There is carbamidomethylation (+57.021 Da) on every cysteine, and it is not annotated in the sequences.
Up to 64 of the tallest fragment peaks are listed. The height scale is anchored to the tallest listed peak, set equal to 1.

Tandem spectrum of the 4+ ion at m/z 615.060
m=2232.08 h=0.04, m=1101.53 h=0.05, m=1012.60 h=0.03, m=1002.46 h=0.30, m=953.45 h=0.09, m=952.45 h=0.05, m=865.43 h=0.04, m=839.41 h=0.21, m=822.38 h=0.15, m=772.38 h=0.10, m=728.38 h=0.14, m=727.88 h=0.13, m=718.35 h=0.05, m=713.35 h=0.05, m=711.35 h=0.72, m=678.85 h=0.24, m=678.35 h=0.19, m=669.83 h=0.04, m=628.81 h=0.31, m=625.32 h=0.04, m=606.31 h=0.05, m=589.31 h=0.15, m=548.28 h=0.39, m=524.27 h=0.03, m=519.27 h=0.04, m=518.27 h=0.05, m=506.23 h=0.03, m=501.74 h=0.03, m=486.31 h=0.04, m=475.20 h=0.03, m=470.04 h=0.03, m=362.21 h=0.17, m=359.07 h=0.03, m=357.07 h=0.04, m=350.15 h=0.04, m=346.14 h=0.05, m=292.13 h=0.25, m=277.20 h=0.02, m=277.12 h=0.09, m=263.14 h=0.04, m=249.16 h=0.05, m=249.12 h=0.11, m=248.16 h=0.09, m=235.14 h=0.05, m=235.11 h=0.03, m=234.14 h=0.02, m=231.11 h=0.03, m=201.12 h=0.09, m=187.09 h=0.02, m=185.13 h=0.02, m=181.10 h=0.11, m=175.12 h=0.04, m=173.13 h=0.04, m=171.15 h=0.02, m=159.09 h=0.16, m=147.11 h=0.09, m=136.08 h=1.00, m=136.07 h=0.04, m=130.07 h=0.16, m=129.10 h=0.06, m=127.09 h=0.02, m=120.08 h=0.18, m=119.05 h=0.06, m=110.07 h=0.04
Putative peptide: GPVHIVHSENWVVYQYWNTK via the M+1 peak (probable)
Modifications: none; Matched intensity: 69%; Protein match: ER membrane protein complex subunit 1 (EMC1, Q8N766); Taxon: Homo sapiens; Neutral mass: 2456.211 Da (M+1 peak)
Fragment annotation: imm(H) at 110.07, a2+ at 127.09, y1-H2O+ at 129.10, imm(Y) at 136.08, y1+ at 147.11, imm(W) at 159.09, VY-CO internal at 235.14, y2+ at 248.16, VY internal at 263.14, YQ internal at 292.13, YW internal at 350.15, y3+ at 362.21, y7++ at 501.74, y4+ at 548.28, b11++ at 628.81, b12-NH3++ at 669.83, b12++ at 678.35, b12++ isotope at 678.85, y5+ at 711.35, b13++ at 727.88, b13++ isotope at 728.38, y6-NH3+ at 822.38, y6+ at 839.41, y7+ at 1002.46, y8+ at 1101.53

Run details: Sample origin: Homo sapiens. Cleaved with trypsin. The technique used to fragment the peptides was HCD.